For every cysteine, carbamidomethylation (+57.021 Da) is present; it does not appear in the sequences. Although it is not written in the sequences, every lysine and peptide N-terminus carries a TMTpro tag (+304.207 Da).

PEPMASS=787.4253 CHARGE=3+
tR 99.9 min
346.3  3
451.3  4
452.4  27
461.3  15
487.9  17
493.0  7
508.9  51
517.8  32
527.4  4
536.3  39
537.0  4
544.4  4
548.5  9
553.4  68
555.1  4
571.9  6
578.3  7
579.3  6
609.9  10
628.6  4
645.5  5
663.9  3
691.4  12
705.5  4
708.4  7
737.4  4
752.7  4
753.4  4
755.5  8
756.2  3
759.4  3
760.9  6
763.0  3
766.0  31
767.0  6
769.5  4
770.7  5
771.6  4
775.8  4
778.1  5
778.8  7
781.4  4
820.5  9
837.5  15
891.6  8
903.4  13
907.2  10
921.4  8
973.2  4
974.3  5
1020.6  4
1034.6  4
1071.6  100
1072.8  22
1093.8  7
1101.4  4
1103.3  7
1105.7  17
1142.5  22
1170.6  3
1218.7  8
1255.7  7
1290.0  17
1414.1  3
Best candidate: CLLETLALAPHEEYIQR
Match probability: 99%
PTMs: only the fixed ones; Chemical formula: C99[13C]7H171N25[15N]2O31S; Theoretical neutral mass: 2359.2531 Da; Mass error: +0.4 ppm; Cleavages seen: 14 of 16; Organism: Homo sapiens
Matched peaks:
346.3  3 (n/a)
451.3  4 (n/a)
452.4  27 (n/a)
461.3  15 (b5++)
487.9  17 (y7++)
493.0  7 (n/a)
508.9  51 (n/a)
517.8  32 (b6++)
527.4  4 (n/a)
536.3  39 (y8++)
537.0  4 (n/a)
544.4  4 (n/a)
548.5  9 (n/a)
553.4  68 (b7++)
555.1  4 (n/a)
571.9  6 (y9++)
578.3  7 (b2+)
579.3  6 (n/a)
609.9  10 (b8++)
628.6  4 (y10++)
645.5  5 (b9++)
663.9  3 (y11++)
691.4  12 (b3+)
705.5  4 (n/a)
708.4  7 (y5+)
737.4  4 (n/a)
752.7  4 (n/a)
753.4  4 (b11-H2O++)
755.5  8 (n/a)
756.2  3 (n/a)
759.4  3 (n/a)
760.9  6 (n/a)
763.0  3 (n/a)
766.0  31 (n/a)
767.0  6 (n/a)
769.5  4 (n/a)
770.7  5 (n/a)
771.6  4 (n/a)
775.8  4 (n/a)
778.1  5 (n/a)
778.8  7 (n/a)
781.4  4 (n/a)
820.5  9 (b4+)
837.5  15 (y6+)
891.6  8 (b13++)
903.4  13 (n/a)
907.2  10 (n/a)
921.4  8 (b5+)
973.2  4 (b14++)
974.3  5 (n/a)
1020.6  4 (b15-H2O++)
1034.6  4 (b6+)
1071.6  100 (y8+)
1072.8  22 (n/a)
1093.8  7 (b16++)
1101.4  4 (n/a)
1103.3  7 (n/a)
1105.7  17 (b7+)
1142.5  22 (y9+)
1170.6  3 (n/a)
1218.7  8 (b8+)
1255.7  7 (y10+)
1290.0  17 (b9+)
1414.1  3 (n/a)

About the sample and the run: Material from Homo sapiens was analysed. Experimental condition: material: cultured cells; health: pancreatic ductal adenocarcinoma (KRAS mutant); extract: total peptides (global proteome); multiplexed conditions: SCH772984 1 uM vs vehicle (DMSO), 1 h and 24 h; fraction: 8. Proteins were proteolysed with trypsin. The instrument was Orbitrap Fusion Lumos, and the fragmentation method was CID. MS2 resolution: low (0.5 m/z tolerance).